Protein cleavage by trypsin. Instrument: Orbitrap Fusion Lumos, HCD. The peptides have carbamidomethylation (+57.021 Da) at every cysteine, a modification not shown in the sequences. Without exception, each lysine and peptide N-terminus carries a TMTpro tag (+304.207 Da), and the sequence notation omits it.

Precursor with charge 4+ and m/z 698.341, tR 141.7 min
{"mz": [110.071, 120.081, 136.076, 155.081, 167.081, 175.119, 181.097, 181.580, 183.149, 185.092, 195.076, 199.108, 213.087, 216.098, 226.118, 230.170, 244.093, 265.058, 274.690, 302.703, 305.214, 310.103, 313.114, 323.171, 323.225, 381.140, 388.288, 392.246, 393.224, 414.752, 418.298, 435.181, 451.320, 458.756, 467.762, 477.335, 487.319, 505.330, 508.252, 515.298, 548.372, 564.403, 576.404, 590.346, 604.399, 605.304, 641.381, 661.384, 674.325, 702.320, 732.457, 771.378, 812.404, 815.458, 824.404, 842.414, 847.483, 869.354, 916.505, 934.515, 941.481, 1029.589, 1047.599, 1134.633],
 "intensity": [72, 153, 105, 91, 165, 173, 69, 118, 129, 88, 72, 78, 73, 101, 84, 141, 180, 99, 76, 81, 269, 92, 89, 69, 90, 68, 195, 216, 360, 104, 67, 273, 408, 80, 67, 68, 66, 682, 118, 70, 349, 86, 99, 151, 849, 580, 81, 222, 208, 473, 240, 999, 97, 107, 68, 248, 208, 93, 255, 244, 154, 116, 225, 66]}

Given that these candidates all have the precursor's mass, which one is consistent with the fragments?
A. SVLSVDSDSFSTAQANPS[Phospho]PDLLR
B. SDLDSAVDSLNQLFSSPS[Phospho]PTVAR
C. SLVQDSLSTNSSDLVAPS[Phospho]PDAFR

Final answer: C, SLVQDSLSTNSSDLVAPS[Phospho]PDAFR.

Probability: 99%
Matched peaks: 120.081 (immonium F), 175.119 (y(1)), 185.092 (internal PD-CO), 213.087 (internal PD), 216.098 (internal TN), 244.093 (internal QD), 265.058 (internal PS[Phospho]), 305.214 (tag ion), 392.246 (b(1)), 393.224 (y(3)), 435.181 (y(7)++), 477.335 (a(2)), 487.319 (b(2)-H2O), 505.330 (b(2)), 508.252 (y(4)), 576.404 (a(3)), 604.399 (b(3)), 605.304 (y(5)), 674.325 (y(6)-H3PO4), 732.457 (b(4)), 771.378 (y(7)-H3PO4), 842.414 (y(8)-H3PO4), 847.483 (b(5)), 869.354 (y(7)), 916.505 (b(6)-H2O), 934.515 (b(6)), 941.481 (y(9)-H3PO4), 1029.589 (b(7)-H2O), 1047.599 (b(7)), 1134.633 (b(8))